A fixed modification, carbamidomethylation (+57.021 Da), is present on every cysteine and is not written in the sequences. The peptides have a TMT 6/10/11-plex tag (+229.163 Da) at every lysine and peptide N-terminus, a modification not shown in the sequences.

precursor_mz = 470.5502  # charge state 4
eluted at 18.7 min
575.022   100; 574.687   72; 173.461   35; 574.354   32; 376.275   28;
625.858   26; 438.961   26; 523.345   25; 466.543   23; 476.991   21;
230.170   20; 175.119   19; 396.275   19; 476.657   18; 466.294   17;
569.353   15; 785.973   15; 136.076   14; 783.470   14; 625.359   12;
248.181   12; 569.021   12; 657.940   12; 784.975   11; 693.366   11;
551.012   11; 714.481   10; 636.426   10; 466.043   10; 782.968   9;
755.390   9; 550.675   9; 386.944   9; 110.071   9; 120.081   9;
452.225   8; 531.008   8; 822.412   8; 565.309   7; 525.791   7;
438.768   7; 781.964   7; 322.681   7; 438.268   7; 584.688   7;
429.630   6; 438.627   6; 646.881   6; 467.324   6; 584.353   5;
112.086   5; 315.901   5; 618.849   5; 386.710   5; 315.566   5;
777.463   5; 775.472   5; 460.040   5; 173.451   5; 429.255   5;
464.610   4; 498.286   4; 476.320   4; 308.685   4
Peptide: KKLEQLYNR
Reliability: high, 99%
PTMs: only the fixed ones; Chemical formula: C77[13C]12H150N19[15N]3O21; Monoisotopic mass: 1878.1660 Da; Precursor error: +3.1 ppm; Cleavages seen: 8 of 8; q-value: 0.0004; Organism: Homo sapiens
Annotated peaks:
575.022   100 <unknown>; 574.687   72 <unknown>; 173.461   35 <unknown>; 574.354   32 <unknown>; 376.275   28 <unknown>;
625.858   26 <unknown>; 438.961   26 <b5 3+>; 523.345   25 <unknown>; 466.543   23 <prec-NH3 4+ iso1>; 476.991   21 <b6 3+ iso1>;
230.170   20 <cleaved tag>; 175.119   19 <y1>; 396.275   19 <b4 3+>; 476.657   18 <b6 3+>; 466.294   17 <prec-NH3 4+>;
569.353   15 <b8 3+ iso1>; 785.973   15 <unknown>; 136.076   14 <imm. Y>; 783.470   14 <unknown>; 625.359   12 <unknown>;
248.181   12 <unknown>; 569.021   12 <b8 3+>; 657.940   12 <b5 2+>; 784.975   11 <unknown>; 693.366   11 <y5>;
551.012   11 <unknown>; 714.481   10 <b6 2+>; 636.426   10 <unknown>; 466.043   10 <prec-H2O 4+>; 782.968   9 <unknown>;
755.390   9 <unknown>; 550.675   9 <unknown>; 386.944   9 <unknown>; 110.071   9 <unknown>; 120.081   9 <unknown>;
452.225   8 <y3>; 531.008   8 <b7 3+>; 822.412   8 <y6>; 565.309   7 <y4>; 525.791   7 <unknown>;
438.768   7 <unknown>; 781.964   7 <unknown>; 322.681   7 <unknown>; 438.268   7 <unknown>; 584.688   7 <unknown>;
429.630   6 <unknown>; 438.627   6 <unknown>; 646.881   6 <y8 2+>; 467.324   6 <unknown>; 584.353   5 <unknown>;
112.086   5 <imm. R-NH3>; 315.901   5 <b2 3+ iso1>; 618.849   5 <unknown>; 386.710   5 <unknown>; 315.566   5 <b2 3+>;
777.463   5 <unknown>; 775.472   5 <unknown>; 460.040   5 <unknown>; 173.451   5 <unknown>; 429.255   5 <unknown>;
464.610   4 <unknown>; 498.286   4 <unknown>; 476.320   4 <unknown>; 308.685   4 <unknown>

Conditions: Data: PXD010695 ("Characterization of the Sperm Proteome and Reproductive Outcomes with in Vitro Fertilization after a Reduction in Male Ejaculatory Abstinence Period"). Sample origin: Homo sapiens. Conditions of this sample: material: sperm from semen; clinical group: normal. Peptides were generated by digestion with trypsin. Measured on Orbitrap Fusion (HCD).